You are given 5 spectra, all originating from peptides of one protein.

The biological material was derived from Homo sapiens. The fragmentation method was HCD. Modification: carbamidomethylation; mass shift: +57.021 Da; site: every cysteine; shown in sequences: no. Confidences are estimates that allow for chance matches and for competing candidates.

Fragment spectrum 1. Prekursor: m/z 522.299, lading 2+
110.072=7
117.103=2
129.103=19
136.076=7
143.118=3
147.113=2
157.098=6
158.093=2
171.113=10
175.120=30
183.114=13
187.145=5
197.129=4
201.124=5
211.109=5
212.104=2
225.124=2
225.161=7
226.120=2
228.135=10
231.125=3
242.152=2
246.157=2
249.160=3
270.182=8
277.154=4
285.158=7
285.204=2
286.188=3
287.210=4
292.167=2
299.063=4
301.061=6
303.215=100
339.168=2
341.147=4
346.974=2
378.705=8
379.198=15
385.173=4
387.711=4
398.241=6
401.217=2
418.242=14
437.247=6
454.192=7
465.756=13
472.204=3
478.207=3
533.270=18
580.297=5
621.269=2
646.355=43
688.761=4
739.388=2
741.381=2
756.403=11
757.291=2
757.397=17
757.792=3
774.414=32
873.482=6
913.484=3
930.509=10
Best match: LGVQLDDKR - 0.99
Assignments:
y2	303.22
y5	646.36
y6	774.41
y1	175.12
internal GV-CO	129.10
y4	533.27
y6-NH3 2+	379.20
y3	418.24
y8 2+	465.76
y6-H2O	756.40
y8	930.51
b2	171.11
internal VQ	228.14
b3	270.18
y6-H2O 2+	378.71
internal GVQ	285.16
internal GV	157.10
y7 2+	437.25
y7	873.48
b4	398.24
y6 2+	387.71
y2-NH3	286.19
y8-NH3	913.48
internal QLDD	472.20
a2	143.12
b7	741.38
y2-H2O	285.20
internal QL	242.15
y1-NH3	158.09
y3-NH3	401.22

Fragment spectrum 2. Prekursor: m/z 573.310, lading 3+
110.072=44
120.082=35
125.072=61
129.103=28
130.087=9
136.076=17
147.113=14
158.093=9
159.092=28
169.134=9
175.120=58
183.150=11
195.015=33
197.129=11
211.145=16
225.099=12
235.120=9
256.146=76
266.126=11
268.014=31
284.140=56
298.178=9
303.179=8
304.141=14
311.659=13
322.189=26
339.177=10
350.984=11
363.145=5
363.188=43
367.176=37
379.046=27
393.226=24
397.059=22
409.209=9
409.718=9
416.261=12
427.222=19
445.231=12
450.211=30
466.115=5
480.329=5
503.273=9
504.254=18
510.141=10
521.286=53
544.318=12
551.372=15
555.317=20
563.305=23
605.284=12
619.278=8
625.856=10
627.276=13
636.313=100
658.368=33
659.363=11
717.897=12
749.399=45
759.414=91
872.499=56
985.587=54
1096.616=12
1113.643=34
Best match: PWPSHQLLTNQLQR - 0.99
Assignments:
y6	759.41
a2	256.15
y1	175.12
b2	284.14
y7	872.50
y8	985.59
Imm-H	110.07
b6 2+	367.18
y9	1113.64
y5	658.37
b4-H2O	450.21
Imm-W	159.09
b5	605.28
y4	544.32
internal SH	225.10
y9-NH3	1096.62
y12 2+	717.90
y3	416.26
internal HQ	266.13
y10 2+	625.86
y1-NH3	158.09
y2	303.18

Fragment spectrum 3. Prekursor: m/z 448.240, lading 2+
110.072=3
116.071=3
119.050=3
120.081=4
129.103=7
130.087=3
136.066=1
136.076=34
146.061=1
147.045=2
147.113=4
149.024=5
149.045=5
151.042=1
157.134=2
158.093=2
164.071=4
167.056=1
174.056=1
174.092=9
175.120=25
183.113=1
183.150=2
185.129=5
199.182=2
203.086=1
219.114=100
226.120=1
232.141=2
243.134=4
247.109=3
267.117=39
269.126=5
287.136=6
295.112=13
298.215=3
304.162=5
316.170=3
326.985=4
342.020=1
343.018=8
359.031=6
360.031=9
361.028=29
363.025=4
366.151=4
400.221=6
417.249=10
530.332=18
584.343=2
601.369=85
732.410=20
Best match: YMALIER - 0.99
Assignments:
y5	601.37
a2	267.12
Imm-Y	136.08
y1	175.12
y6	732.41
y4	530.33
b2	295.11
y3	417.25
y3-NH3	400.22
y2-NH3	287.14
y2	304.16
internal AL	185.13
internal IE	243.13
b3	366.15
internal MAL	316.17
internal ALI	298.22
internal AL-CO	157.13
y1-NH3	158.09
y5-NH3	584.34
internal MA	203.09

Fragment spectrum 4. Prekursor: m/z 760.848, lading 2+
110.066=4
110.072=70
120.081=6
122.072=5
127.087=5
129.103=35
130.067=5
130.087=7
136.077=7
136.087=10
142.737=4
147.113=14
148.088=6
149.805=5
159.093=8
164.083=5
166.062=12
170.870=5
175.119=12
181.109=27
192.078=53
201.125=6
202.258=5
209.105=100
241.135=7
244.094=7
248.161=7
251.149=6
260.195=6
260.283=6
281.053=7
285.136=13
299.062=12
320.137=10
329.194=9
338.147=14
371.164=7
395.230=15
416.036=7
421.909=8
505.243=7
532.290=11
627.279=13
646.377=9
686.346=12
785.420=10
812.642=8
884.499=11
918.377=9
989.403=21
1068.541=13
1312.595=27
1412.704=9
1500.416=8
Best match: AHEDYMELHFTK - 0.99
Assignments:
b2	209.11
Imm-H	110.07
y1-H2O	129.10
y10	1312.60
a2	181.11
b8	989.40
y3	395.23
b3	338.15
y1	147.11
internal HF	285.14
y4	532.29
b3-H2O	320.14
y2	248.16
Imm-Y	136.08
y1-NH3	130.09
Imm-F	120.08

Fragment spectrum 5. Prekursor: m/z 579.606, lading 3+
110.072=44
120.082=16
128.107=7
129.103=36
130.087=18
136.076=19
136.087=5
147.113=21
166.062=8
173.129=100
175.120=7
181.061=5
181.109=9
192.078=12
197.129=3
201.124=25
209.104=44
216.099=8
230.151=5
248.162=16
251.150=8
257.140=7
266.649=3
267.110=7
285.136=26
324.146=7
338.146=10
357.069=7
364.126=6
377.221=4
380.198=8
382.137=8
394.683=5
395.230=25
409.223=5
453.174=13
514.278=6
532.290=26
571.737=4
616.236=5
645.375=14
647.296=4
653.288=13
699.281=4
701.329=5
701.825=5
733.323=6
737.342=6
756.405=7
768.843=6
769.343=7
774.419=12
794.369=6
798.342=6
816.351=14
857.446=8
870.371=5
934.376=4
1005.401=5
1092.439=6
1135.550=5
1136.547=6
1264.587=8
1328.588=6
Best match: TVAHEDYM(+15.99)ELHFTK - 0.99
Assignments:
a2	173.13
Imm-H	110.07
internal AH	209.10
y1-H2O	129.10
y4	532.29
internal HF	285.14
y3	395.23
b2	201.12
y1	147.11
Imm-Y	136.08
y1-NH3	130.09
Imm-F	120.08
y2	248.16
b7	816.35
y5	645.38
b6	653.29
internal AHED	453.17
y6	774.42
internal AHE	338.15
internal AH-CO	181.11
internal ELH	380.20
internal LH	251.15
internal HED	382.14
y10-CH4SO	1264.59
internal HE	267.11
internal HF-CO	257.14
y12 2+ 13C	769.34
y6-H2O	756.41
internal HED-H2O	364.13
y10	1328.59
y11 2+	733.32
y4-H2O	514.28
b7-H2O	798.34
y12 2+	768.84
y9-CH4SO 13C	1136.55
b9	1092.44
y9-CH4SO	1135.55
b4	409.22
y11-CH4SO 2+ 13C	701.83
y2-H2O	230.15
y11-CH4SO 2+	701.33
y3-H2O	377.22
y4 2+	266.65

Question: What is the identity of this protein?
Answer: THO complex subunit 5 (THOC5, Q13769).

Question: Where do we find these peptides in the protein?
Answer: LGVQLDDKR (329-337), TVAHEDYMELHFTK (524-537), AHEDYMELHFTK (526-537), YMALIER (552-558), PWPSHQLLTNQLQR (615-628).

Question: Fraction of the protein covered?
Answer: Of the 683 residues in the protein, the peptides cover 44, or 6%.